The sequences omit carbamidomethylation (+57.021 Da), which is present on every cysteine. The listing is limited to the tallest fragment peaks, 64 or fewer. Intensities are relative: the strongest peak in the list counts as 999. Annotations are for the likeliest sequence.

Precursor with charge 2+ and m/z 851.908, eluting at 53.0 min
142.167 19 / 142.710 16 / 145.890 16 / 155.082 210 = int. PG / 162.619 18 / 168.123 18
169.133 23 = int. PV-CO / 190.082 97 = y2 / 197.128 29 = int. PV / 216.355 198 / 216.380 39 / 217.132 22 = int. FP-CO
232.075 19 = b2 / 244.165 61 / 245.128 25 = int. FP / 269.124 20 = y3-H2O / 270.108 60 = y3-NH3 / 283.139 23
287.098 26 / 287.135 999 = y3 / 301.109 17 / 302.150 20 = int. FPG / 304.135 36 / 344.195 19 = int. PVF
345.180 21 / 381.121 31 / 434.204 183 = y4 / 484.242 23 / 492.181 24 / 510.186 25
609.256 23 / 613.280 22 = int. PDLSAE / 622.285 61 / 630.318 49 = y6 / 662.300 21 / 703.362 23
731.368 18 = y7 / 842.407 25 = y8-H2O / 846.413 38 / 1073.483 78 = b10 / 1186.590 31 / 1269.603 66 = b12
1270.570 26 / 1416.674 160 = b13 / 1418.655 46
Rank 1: ACKPDLSAETPVFPGN
Conf.: probable
Molecular formula: C74H115N19O25S | Cleavages seen: 6 of 15 | Measured neutral mass: 1701.801 Da | Termini: one end was not made by the enzyme

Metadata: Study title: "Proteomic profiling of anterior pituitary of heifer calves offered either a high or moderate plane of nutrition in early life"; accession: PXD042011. Taxonomy: Bos taurus. Sample details: material: anterior pituitary; time: 21 weeks of age. Enzyme: trypsin. Run on Q Exactive HF, fragmented with HCD.